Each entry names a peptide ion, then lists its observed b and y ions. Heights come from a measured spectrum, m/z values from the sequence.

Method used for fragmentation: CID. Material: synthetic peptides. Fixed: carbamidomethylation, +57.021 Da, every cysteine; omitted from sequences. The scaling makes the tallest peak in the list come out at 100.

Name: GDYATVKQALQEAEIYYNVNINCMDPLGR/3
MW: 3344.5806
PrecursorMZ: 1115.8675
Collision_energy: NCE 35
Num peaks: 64
345.224 2 y3
407.156 2 b4
424.691 6 y7 2+
432.217 1 b8 2+
442.277 38 y4
508.204 1 b5
524.277 2 b10 2+
538.255 1 y9 2+
557.304 17 y5
588.306 1 b11 2+
595.276 2 y10 2+
607.272 4 b6
644.810 2 y11 2+
688.345 13 y6
735.367 3 b7
752.868 12 b14 2+
783.364 9 y13 2+
809.410 13 b15 2+
848.375 32 y7
863.426 5 b8
864.895 6 y14 2+
890.941 12 b16 2+
921.437 4 y15 2+
934.463 5 b9
962.418 69 y8
972.473 23 b17 2+
1021.477 12 y17 2+
1029.494 14 b18 2+
1047.547 10 b10
1075.502 24 y9
1079.029 100 b19 2+
1085.998 3 y18 2+
1136.050 4 b20 2+
1150.028 5 y19 2+
1175.605 13 b11
1189.545 62 y10
1192.592 76 b21 2+
1206.570 2 y20 2+
1242.088 8 y21 2+
1249.614 18 b22 2+
1288.614 22 y11
1304.648 11 b12
1306.118 6 y22 2+
1329.629 24 b23 2+
1370.165 4 y23 2+
1375.685 12 b13
1395.149 20 b24 2+
1402.657 23 y12
1419.699 4 y24 2+
1452.663 70 b25 2+
1470.223 3 y25 2+
1501.189 4 b26 2+
1504.728 14 b14
1505.742 5 y26 2+
1557.731 39 b27 2+
1565.720 11 y13
1586.242 9 b28 2+
1587.273 10 y27 2+
1617.812 26 b15
1728.783 8 y14
1780.875 12 b16
1841.867 2 y15
1943.938 4 b17
1970.910 1 y16

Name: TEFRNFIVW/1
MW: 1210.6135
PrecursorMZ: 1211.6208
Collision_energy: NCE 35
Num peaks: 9
534.267 4 b4
648.310 2 b5
678.361 1 y5
795.378 8 b6
834.462 2 y6
908.462 7 b7
981.531 100 y7
1007.531 19 b8
1110.573 1 y8

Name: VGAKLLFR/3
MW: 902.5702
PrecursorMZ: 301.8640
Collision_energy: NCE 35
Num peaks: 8
157.097 2 b2
274.681 1 y4 2+
291.702 2 b6 2+
322.187 5 y2
338.729 1 y5 2+
374.247 8 y6 2+
402.758 100 y7 2+
435.271 2 y3

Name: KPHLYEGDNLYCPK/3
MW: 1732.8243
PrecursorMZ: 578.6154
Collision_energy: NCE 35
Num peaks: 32
226.155 17 b2
244.166 4 y2
284.133 1 y4 2+
320.184 2 b5 2+
340.675 1 y5 2+
363.214 2 b3
384.706 7 b6 2+
397.697 3 y6 2+
404.196 11 y3
413.216 2 b7 2+
470.730 8 b8 2+
476.298 5 b4
483.721 1 y8 2+
527.751 22 b9 2+
548.242 2 y9 2+
567.260 100 y4
584.293 1 b10 2+
629.774 3 y10 2+
639.361 4 b5
665.825 9 b11 2+
680.344 11 y5
686.316 2 y11 2+
745.840 18 b12 2+
754.846 64 y12 2+
768.404 5 b6
794.387 8 y6
803.372 2 y13 2+
825.425 2 b7
909.413 1 y7
940.452 4 b8
966.435 3 y8
1054.495 3 b9

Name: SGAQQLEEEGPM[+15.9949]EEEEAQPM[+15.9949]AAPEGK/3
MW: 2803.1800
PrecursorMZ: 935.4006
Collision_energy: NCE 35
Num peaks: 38
333.177 2 y3
344.156 3 b4
408.700 17 y8 2+
430.230 51 y4
472.215 7 b5
501.267 9 y5
508.247 4 y10 2+
572.304 8 y6
585.299 11 b6
637.290 3 y12 2+
701.811 2 y13 2+
714.342 21 b7
719.339 12 y7
766.333 3 y14 2+
816.392 100 y8
843.384 15 b8
888.377 9 y16 2+
916.888 57 y17 2+
944.451 5 y9
972.427 58 b9
981.409 12 y18 2+
1015.488 9 y10
1029.448 9 b10
1045.930 18 y19 2+
1110.451 16 y20 2+
1126.501 1 b11
1144.530 6 y11
1166.993 5 y21 2+
1231.023 3 y22 2+
1273.573 4 y12
1330.571 4 y24 2+
1359.081 2 y25 2+
1402.615 5 y13
1531.658 5 y14
1660.664 3 b15
1789.707 3 b16
1860.744 4 b17
1988.803 19 b18

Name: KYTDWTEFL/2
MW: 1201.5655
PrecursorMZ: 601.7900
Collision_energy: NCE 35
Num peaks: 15
279.170 57 y2
292.166 3 b2
393.213 7 b3
408.213 6 y3
462.709 3 b7 2+
508.240 17 b4
509.261 26 y4
536.243 44 b8 2+
694.320 35 b5
695.340 16 y5
795.367 17 b6
810.367 5 y6
911.415 3 y7
924.410 100 b7
1071.478 59 b8